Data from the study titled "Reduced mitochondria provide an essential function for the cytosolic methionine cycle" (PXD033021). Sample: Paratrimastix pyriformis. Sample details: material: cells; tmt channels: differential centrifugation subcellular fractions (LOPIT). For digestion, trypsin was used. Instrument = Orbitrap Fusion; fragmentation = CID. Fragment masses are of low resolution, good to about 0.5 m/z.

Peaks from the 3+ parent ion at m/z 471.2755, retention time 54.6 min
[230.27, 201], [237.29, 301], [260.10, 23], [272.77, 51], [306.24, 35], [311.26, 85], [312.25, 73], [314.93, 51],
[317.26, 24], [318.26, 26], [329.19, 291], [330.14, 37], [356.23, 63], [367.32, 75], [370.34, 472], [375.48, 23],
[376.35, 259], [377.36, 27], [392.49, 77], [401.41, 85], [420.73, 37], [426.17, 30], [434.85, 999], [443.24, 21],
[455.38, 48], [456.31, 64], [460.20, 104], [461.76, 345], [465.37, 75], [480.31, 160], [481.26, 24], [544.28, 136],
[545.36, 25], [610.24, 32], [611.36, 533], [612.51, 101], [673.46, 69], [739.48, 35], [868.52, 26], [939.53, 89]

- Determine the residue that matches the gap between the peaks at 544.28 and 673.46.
  Observed 129.18, residue mass 129.04, matched to glutamate (E).

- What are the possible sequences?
  [TMT6plex]-HLMQEAPK[TMT6plex]
Match probability: 99%

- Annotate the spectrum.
  434.85 b5^2, 611.36 b3, 370.34 b4^2, 237.29 y2^2, 376.35 y1, 480.31 b2, 544.28 y3, 612.51 b3 13C, 939.53 b6, 401.41 y5^2, 367.32 b1, 673.46 y4, 456.31 y2-NH3, 272.77 y3^2, 455.38 y2-H2O, 739.48 b4, 306.24 b3^2, 377.36 y1 13C, 868.52 b5, 545.36 y3 13C, 481.26 b2 13C